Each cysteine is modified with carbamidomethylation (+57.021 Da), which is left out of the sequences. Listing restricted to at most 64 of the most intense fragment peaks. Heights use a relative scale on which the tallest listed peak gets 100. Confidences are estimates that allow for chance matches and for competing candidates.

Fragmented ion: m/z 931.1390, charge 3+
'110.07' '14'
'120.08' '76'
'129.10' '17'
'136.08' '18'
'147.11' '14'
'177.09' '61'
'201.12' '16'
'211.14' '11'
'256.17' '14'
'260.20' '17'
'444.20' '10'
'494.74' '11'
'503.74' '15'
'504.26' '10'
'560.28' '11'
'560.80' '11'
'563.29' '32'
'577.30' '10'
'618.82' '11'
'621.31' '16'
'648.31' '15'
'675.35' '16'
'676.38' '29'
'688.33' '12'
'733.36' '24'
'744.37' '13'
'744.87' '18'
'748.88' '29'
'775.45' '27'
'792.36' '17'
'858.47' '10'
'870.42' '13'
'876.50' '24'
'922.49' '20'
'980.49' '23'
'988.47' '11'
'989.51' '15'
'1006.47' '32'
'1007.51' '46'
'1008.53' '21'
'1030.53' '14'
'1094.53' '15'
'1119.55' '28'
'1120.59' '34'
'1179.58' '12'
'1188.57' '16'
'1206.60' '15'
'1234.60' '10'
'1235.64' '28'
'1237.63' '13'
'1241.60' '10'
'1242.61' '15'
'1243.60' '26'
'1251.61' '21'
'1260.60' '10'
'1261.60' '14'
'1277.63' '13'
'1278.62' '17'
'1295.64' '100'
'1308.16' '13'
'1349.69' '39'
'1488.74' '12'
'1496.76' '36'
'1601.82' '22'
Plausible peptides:
1. AALPSHVVTMLDNFPTNLHPMSQLSA | high
Molecular formula: C123H195N33O37S2
Monoisotopic mass: 2790.3833 Da
Precursor error: +4.2 ppm
Intensity explained: 53%
Backbone bonds with an ion: 12 of 25
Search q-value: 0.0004
Protein match: Citrate synthase, mitochondrial (Cs, Q9CZU6)
Position in protein: 145-170
Measured neutral mass: 2790.395 Da
Peak annotations:
ion	m/z
y12	1295.64
immonium F	120.08
y2	177.09
b13	1349.69
b14	1496.76
int PTNLH	563.29
b14²⁺	748.88
b7	676.38
b12	1235.64
b8	775.45
b9	876.50
y7	733.36
b23²⁺	1251.61
y12-NH3	1278.62
int VT	201.12
b13²⁺	675.35
b10-H2O	989.51
b23-H2O²⁺	1242.61
immonium H	110.07
b3	256.17
y8	870.42
b24²⁺	1308.16
y12-H2O	1277.63
int LP	211.14
b9-H2O	858.47
b6	577.30
int PMSQ	444.20

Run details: The sample was taken from Mus musculus. The sample: material: primary myoblasts; genotype: floxed control (Tnf flox); time: 2 days differentiation; extract: cytoplasmic protein fraction. The digesting enzyme was trypsin. Acquisition: HCD on Orbitrap Exploris 480.